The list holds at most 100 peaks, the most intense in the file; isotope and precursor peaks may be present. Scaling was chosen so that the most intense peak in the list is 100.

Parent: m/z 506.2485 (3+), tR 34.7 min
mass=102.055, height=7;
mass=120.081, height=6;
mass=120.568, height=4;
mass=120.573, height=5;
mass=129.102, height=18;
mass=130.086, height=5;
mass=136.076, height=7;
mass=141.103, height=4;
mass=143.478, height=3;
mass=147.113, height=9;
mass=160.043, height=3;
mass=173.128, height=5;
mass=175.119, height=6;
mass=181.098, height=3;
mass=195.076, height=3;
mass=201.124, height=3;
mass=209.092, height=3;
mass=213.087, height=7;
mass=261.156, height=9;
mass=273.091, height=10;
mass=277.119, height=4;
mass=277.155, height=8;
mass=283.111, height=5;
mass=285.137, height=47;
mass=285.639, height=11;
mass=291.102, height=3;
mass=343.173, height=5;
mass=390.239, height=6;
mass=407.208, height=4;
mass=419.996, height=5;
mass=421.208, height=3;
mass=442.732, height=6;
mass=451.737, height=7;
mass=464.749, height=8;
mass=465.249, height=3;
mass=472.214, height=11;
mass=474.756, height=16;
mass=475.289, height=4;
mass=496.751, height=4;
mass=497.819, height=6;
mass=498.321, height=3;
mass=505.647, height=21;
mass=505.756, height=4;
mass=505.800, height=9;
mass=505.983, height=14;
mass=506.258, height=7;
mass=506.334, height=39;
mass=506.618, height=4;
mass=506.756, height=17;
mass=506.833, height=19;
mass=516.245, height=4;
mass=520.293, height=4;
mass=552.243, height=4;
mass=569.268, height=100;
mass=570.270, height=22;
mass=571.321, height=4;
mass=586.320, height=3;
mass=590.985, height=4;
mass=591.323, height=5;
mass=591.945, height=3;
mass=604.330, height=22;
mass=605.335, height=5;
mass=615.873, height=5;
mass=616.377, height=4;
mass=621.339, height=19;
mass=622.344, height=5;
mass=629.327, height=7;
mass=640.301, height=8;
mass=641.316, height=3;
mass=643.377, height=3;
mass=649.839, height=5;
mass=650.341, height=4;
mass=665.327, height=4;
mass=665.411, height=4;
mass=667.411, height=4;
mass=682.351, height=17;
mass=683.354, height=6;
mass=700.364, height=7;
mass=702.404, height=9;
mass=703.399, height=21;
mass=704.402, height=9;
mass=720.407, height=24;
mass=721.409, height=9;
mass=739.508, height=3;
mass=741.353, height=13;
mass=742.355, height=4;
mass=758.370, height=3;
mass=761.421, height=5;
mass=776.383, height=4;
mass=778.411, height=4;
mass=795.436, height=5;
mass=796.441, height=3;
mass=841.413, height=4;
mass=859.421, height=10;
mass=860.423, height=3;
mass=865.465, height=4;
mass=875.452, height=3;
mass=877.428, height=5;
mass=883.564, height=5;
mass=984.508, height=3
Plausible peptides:
* EKFEIETAPEN[Ammonia-loss]AR - 70%
Neutral mass: 1515.724 Da
Interpreted peaks: 175.119 y1; 343.173 y3; 472.214 y4; 569.268 y5; 285.137 y5(2+); 640.301 y6; 741.353 y7; 776.383 b6; 877.428 b7; 552.243 y5-NH3; 120.573 b2-H2O(2+); 516.245 b4-H2O; 629.327 b5-H2O; 758.370 b6-H2O; 859.421 b7-H2O; 102.055 a1; 120.081 immonium F; 285.639 y5(2+) 13C; 570.270 y5 13C; 742.355 y7 13C; 860.423 b7-H2O 13C

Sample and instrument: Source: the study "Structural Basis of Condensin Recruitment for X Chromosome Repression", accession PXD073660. The sample was taken from Caenorhabditis elegans. The sample: treatment: BS3 cross-linking; dose: 0.5 mM BS3; extract: in-gel trypsin digest of cross-linked bands. Protease for the digest: trypsin. The peptides were measured on Orbitrap Ascend.